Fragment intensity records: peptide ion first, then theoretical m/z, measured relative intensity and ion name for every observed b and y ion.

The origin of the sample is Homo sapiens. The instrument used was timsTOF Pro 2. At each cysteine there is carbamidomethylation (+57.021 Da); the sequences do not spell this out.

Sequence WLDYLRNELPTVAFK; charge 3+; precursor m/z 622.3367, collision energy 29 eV
294.181	40	y2
331.697	62	y6(2+)
415.198	32	b3
545.769	40	b8(2+)
587.833	67	y10(2+)
602.311	55	b9(2+)
644.375	45	y11(2+)
662.387	27	y6
725.906	41	y12(2+)
775.471	18	y7
783.420	45	y13(2+)
839.962	100	y14(2+)
904.514	42	y8
1090.532	17	b8

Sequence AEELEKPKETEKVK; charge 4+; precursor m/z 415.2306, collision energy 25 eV
246.181	67	y2
302.687	100	y5(2+)
367.208	72	y6(2+)
374.276	45	y3
479.782	90	y8(2+)
503.319	67	y4
543.830	79	y9(2+)
604.366	63	y5
608.351	43	y10(2+)
664.893	80	y11(2+)
733.409	81	y6
861.504	33	y7
958.557	38	y8

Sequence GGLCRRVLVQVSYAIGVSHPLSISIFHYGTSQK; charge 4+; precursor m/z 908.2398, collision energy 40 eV
463.251	89	y4
520.273	60	y5
683.336	69	y6
780.427	84	b14(2+)
789.420	77	y14(2+)
820.395	28	y7
857.949	100	y15(2+)
865.480	63	b16(2+)
912.520	23	b8
958.530	72	b18(2+)
967.463	30	y8
1027.060	90	b19(2+)
1080.547	66	y9
1167.579	36	y10
1280.663	60	y11
1367.695	7	y12
1577.832	22	y14